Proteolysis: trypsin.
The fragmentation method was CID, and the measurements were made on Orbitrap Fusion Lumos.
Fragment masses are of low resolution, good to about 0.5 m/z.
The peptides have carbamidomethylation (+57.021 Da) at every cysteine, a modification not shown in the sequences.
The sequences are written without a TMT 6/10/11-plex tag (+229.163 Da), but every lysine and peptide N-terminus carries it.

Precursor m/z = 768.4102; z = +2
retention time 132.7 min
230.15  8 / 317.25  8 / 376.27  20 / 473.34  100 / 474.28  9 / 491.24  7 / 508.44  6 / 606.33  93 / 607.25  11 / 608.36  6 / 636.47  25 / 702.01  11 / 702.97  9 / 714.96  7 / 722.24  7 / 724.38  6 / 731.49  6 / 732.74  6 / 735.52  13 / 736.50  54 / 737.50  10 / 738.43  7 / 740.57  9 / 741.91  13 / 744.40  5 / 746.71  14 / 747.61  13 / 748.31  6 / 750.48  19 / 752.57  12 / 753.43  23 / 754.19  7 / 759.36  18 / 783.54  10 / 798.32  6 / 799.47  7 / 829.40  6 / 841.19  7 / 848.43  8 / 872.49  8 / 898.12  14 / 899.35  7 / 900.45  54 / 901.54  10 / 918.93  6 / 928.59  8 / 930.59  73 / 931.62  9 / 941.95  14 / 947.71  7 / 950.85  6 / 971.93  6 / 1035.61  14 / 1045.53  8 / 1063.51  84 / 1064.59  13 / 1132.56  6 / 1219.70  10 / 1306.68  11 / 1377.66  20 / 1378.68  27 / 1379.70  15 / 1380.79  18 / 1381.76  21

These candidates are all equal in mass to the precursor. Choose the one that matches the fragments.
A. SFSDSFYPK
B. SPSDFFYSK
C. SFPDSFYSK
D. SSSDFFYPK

Answer: D
Matched b and y ions by option: 9 for A, 4 for B, 3 for C and 14 for D.

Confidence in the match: 0.99
Assignments: 473.34: y2; 606.33: b4; 1063.51: b7; 930.59: y5; 900.45: b6; 636.47: y3; 753.43: b5; 376.27: y1 or a2; 759.36: precursor-H2O++; 1064.59: b7 isotope; 607.25: b4 isotope; 901.54: b6 isotope; 783.54: y4; 1219.70: y8; 474.28: y2 isotope; 931.62: y5 isotope; 872.49: a6; 317.25: b1; 491.24: b3